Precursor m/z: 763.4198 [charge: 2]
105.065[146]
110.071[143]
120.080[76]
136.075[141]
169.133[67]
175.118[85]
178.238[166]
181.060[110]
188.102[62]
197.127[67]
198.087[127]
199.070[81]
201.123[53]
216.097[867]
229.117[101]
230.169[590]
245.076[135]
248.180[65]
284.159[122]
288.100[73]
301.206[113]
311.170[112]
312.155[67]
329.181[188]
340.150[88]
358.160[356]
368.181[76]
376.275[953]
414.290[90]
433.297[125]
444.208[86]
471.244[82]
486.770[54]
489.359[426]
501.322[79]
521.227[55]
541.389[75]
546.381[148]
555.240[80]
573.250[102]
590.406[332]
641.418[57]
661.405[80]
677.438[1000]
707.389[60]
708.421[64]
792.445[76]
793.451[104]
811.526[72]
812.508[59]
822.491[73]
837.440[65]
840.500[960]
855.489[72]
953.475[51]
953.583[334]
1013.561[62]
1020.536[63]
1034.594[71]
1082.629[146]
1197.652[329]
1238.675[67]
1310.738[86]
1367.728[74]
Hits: {"SQIDELYSTIK(tmt)": "99%"}
Mods: a TMT 6/10/11-plex tag on K11
Calculated mass: 1524.8238 Da
Explained intensity: 72%
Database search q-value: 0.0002
Protein: Long-chain-fatty-acid--CoA ligase (ACSL1, A0ABI7X0R7)
Residues the ladder does not order: S1-Q2
Explained peaks: y1 (376.275); y2 (489.359); y3 (590.406); y4 (677.438); y5 (840.500); y6 (953.583); y7 (1082.629); y8 (1197.652); y9 (1310.738); b2 (216.097); b3 (329.181); b4 (444.208); b5 (573.250); y5-H2O (822.491); b2-H2O (198.087); b2-NH3 (199.070); b3-H2O (311.170); b3-NH3 (312.155); b5-H2O (555.240); a2 (188.102); int(ID-CO) (201.123); int(ID) (229.117); int(DE) (245.076); int(IDE-H2O) (340.150); int(IDE) (358.160); int(IDEL) (471.244); Y immonium (136.075); cleaved tag (230.169)

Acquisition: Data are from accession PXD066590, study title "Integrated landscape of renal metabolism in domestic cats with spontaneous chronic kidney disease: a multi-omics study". Sampled organism(s): Felis catus. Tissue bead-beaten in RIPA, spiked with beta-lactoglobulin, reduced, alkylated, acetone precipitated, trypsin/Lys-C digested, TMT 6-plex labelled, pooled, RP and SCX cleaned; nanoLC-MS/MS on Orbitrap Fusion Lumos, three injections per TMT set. Sample conditions: material: kidney cortex. The proteins had been digested by trypsin. The mass spectrometer used for acquisition was Orbitrap Fusion Lumos.